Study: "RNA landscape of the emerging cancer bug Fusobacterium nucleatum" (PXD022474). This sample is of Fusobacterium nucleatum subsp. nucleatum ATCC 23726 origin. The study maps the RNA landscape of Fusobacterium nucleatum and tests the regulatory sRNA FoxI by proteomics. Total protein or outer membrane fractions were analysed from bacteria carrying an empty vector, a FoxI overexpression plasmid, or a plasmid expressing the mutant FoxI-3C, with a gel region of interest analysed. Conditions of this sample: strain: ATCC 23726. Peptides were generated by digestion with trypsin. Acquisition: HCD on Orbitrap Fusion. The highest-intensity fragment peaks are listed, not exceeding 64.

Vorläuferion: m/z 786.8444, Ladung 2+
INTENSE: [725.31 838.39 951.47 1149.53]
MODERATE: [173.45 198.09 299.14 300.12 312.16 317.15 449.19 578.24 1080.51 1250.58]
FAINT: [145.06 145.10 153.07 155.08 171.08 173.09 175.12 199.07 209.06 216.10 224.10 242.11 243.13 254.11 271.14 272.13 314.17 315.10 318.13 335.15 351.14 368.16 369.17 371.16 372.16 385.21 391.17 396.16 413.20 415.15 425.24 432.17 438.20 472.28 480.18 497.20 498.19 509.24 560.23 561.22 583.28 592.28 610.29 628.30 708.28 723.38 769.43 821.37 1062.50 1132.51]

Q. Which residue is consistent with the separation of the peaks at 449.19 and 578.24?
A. Gap of 129.05 observed, consistent with residue mass 129.04 for glutamate (E).

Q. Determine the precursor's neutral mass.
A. By the relation M = (m/z − 1.00728) × 2, M is 1571.674 Da.

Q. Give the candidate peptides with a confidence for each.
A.
#1 GSSTC[Carbamidomethyl]ELIFENC[Carbamidomethyl]R (0.99)

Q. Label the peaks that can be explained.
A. 145.06 = b(2); 175.12 = y(1); 243.13 = int. EL; 318.13 = y(2)-NH3; 335.15 = y(2); 432.17 = y(3)-NH3; 449.19 = y(3); 560.23 = y(4)-H2O; 561.22 = y(4)-NH3; 578.24 = y(4); 708.28 = y(5)-NH3; 725.31 = y(5); 821.37 = y(6)-NH3; 838.39 = y(6); 951.47 = y(7); 1062.50 = y(8)-H2O; 1080.51 = y(8)

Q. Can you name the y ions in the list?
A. y1, y2, y3, y4, y5, y6, y7 and y8.

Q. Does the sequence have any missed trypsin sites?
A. No site was missed.

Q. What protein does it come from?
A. Acyl-CoA dehydrogenase (PSR69_04590, A0AAX3MFA0), residues 208 to 220; it is shared, with other genes numbering 1.